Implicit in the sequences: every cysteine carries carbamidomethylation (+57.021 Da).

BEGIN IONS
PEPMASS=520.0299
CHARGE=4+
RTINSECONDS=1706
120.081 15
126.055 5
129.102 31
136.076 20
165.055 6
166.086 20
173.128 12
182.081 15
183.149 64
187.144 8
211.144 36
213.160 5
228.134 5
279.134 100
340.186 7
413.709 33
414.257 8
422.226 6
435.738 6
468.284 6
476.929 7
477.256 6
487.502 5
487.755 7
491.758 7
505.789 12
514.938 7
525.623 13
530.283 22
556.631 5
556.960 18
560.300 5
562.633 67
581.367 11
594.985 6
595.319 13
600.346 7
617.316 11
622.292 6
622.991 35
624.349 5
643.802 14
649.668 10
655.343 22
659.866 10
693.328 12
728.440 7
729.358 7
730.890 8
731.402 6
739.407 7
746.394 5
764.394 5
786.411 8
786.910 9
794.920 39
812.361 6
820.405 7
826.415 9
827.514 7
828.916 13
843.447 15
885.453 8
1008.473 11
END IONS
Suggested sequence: LPPLEKLPHEKHHNQPY
Match confidence: firm
Elemental formula: C96H145N27O25
Monoisotopic mass: 2076.0905 Da
Precursor error: +0.0 ppm
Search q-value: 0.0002
Species: Homo sapiens
Peaks accounted for:
  136.076 immonium Y
  182.081 y1
  183.149 a2
  211.144 b2
  279.134 y2
  340.186 PLE internal
  468.284 PLEK internal
  491.758 y16⁴⁺
  581.367 PLEKL internal
  622.991 y15³⁺
  643.802 y10²⁺
  655.343 y16³⁺
  764.394 y12²⁺
  820.405 y13-NH3²⁺
  828.916 y13²⁺
  885.453 y14²⁺

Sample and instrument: Material from Homo sapiens was analysed. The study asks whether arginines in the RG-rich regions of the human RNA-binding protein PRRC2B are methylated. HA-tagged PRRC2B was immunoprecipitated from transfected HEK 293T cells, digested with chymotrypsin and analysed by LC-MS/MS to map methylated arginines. Sample conditions: strain: HEK 293T; extract: chymotrypsin digest. Proteolysis was carried out with chymotrypsin. Acquisition: HCD on Q Exactive.